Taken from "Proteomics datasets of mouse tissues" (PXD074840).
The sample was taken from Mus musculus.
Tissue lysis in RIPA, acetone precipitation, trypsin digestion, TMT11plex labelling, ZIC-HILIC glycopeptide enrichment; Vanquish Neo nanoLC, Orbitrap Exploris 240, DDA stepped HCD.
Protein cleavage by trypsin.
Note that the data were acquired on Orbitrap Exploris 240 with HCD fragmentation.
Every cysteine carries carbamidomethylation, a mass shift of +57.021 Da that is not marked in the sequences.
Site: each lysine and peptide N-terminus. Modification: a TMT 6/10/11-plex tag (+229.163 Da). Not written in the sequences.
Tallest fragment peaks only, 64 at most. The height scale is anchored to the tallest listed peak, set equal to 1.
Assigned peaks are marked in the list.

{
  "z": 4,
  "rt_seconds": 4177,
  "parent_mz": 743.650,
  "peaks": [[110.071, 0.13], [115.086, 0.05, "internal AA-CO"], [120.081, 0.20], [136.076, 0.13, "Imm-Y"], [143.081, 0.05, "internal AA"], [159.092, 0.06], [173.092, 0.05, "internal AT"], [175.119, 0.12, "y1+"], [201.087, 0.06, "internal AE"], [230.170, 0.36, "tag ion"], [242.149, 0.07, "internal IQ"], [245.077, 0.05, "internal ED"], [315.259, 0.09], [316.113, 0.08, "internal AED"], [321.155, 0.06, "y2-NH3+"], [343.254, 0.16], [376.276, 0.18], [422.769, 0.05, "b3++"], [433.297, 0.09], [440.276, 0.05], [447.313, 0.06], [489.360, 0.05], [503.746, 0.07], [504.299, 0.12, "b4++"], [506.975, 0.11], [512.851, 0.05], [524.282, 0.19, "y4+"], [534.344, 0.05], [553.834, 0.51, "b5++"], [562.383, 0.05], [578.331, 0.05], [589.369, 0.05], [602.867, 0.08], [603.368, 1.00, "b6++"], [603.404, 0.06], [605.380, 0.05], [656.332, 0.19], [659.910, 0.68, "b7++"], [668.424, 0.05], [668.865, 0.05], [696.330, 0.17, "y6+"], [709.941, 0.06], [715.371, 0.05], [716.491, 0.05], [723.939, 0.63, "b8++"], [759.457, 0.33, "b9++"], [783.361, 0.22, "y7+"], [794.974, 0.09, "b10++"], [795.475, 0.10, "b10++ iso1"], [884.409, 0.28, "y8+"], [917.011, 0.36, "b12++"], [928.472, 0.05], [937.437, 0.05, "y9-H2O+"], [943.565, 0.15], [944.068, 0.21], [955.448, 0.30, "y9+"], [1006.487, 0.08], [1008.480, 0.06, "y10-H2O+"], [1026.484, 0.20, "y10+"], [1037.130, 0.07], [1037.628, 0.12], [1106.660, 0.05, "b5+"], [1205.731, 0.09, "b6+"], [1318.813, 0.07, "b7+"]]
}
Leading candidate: KQEYVVIQAAEDLAATSGDSVYR
Certainty: almost certain, 99%
PTMs: only the fixed ones | Molecular formula: C125[13C]8H213N31[15N]2O43 | Calculated mass: 2970.5704 Da | Matched intensity: 70% | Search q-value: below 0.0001 | From protein: Glutamyl aminopeptidase (Enpep, P16406) | Residues: 157-179 | Species: Mus musculus | Measured neutral mass: 2970.571 Da